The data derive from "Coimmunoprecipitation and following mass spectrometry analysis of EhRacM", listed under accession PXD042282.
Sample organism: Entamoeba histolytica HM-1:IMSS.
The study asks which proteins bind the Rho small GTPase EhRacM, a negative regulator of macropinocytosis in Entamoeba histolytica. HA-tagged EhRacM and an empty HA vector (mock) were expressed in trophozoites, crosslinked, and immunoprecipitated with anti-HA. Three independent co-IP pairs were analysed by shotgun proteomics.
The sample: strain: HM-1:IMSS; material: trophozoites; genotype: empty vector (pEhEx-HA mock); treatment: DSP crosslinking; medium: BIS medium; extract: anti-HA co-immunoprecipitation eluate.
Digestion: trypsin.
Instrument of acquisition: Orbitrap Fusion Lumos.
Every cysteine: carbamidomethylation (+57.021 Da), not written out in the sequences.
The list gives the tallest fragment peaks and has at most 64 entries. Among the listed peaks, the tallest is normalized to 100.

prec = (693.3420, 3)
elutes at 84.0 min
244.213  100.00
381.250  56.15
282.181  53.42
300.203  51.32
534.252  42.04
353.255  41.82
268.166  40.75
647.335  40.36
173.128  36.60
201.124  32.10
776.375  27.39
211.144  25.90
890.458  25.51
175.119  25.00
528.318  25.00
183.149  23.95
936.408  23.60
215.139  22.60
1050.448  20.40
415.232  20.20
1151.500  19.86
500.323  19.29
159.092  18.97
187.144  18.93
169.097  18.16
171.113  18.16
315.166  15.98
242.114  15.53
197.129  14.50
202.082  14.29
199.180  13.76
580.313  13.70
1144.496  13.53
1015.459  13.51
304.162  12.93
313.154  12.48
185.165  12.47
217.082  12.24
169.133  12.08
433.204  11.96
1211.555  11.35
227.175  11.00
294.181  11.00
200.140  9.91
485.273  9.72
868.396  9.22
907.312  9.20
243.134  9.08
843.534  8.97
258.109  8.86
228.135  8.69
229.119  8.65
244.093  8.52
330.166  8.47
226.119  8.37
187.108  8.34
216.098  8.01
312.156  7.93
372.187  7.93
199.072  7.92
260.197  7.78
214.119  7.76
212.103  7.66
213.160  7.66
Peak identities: y1 at 175.119; y2 at 304.162; y3 at 433.204; y4 at 534.252; y5 at 647.335; y6 at 776.375; y7 at 936.408; y8 at 1050.448; y9 at 1151.500; b2 at 171.113; b4 at 372.187; b5 at 485.273; y5-H2O(2+) at 315.166; internal LSE-H2O at 312.156; internal LSE at 330.166
Proposed peptides:
- GISNILSELTNCEITEER (0.99)
Formula: C85H144N24O34S
Calculated mass: 2076.9997 Da
Precursor mass error: +2.1 ppm
Backbone bonds with an ion: 12 of 17
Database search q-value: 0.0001
Protein: Glucosamine 6-phosphate N-acetyltransferase (EHI_186340, C4LVN5)
Protein's organism: Entamoeba histolytica
Neutral mass: 2077.004 Da
Residues whose order the peaks leave open: G1-I2, S3-N4, L6-L9